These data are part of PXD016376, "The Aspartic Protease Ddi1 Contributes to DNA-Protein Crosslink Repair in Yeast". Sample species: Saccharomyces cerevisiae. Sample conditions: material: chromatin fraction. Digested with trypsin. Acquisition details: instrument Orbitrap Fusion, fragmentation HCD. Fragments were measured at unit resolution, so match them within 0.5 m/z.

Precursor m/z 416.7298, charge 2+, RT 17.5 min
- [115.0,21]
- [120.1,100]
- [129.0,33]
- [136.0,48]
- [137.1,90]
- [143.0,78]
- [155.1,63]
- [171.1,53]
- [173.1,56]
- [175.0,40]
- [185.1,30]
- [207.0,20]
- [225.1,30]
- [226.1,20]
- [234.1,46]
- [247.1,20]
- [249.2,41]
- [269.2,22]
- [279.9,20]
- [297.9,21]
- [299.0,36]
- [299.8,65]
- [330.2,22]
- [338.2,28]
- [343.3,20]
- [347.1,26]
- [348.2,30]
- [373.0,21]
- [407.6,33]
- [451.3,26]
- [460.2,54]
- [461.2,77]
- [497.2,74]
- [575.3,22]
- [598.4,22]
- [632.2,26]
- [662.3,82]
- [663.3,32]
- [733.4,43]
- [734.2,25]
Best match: VASDITAR 99%
Precursor mass error: +0.0 ppm | Intensity explained: 33% | Backbone bonds with an ion: 6 of 7 | Protein: Transcription initiation factor TFIID subunit 4 (TAF4, P50105) | Position in protein: 336-343
Peak identities: 175.0 -> y1; 347.1 -> y3; 460.2 -> y4; 575.3 -> y5; 662.3 -> y6; 733.4 -> y7; 171.1 -> b2; 373.0 -> b4; 330.2 -> y3-NH3; 143.0 -> a2; 407.6 -> precursor-H2O^2+; 663.3 -> y6 13C; 734.2 -> y7 13C